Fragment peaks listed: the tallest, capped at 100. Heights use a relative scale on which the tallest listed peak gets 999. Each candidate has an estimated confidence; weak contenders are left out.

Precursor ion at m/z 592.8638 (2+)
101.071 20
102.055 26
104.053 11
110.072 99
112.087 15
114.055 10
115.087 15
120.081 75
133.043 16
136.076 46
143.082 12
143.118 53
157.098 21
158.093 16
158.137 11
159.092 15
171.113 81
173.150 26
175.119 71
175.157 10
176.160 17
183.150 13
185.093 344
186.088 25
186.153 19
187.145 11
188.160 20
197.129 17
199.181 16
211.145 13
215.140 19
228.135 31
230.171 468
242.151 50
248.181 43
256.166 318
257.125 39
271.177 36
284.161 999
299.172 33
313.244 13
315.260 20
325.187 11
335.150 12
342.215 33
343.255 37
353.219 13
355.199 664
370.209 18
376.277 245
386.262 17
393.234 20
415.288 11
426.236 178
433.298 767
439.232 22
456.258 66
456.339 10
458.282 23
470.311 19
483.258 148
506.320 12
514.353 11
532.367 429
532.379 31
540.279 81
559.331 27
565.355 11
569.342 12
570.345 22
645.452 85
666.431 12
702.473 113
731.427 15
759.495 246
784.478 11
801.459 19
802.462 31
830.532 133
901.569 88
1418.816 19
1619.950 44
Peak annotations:
- b1, 114.055
- internal AA-CO, 115.087
- internal AA, 143.082
- internal AV-CO, 143.118
- a2, 157.098
- internal AV, 171.113
- b2, 185.093
- internal AGG, 186.088
- internal GGL, 228.135
- whole tag, 230.171
- internal AVA, 242.151
- a3, 256.166
- internal AAGG, 257.125
- b3, 284.161
- internal VAAG, 299.172
- b4, 355.199
- y1, 376.277
- y2-H2O, 415.288
- b5, 426.236
- y2, 433.298
- b6, 483.258
- y3-H2O, 514.353
- y3, 532.367
- b7, 540.279
- y4, 645.452
- y5, 702.473
- y6, 759.495
- y7, 830.532
- y8, 901.569
Best hit: [+42.0106]-AAVAAGGLVGK[+229.1629]
Confidence: 99%
Mass error: +0.2 ppm | Protein: mRNA-decapping enzyme 1B (DCP1B, Q8IZD4) | Protein positions: 2-12 | Residues whose order the peaks leave open: none

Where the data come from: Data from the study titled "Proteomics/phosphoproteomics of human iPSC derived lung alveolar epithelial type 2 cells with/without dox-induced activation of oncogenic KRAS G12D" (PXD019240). Source organism: Homo sapiens. Conditions of this sample: strain: iPSC line with NKX2-1 GFP and SFTPC tdTomato reporters; material: iPSC-derived alveolar epithelial type 2 cells; genotype: doxycycline-inducible KRAS G12D in AAVS1; extract: whole proteome; tmt mix: doxycycline vs vehicle. Digest: trypsin. Instrument | Q Exactive HF-X. Fragments with a clear isotope pattern were recalculated as singly charged ions.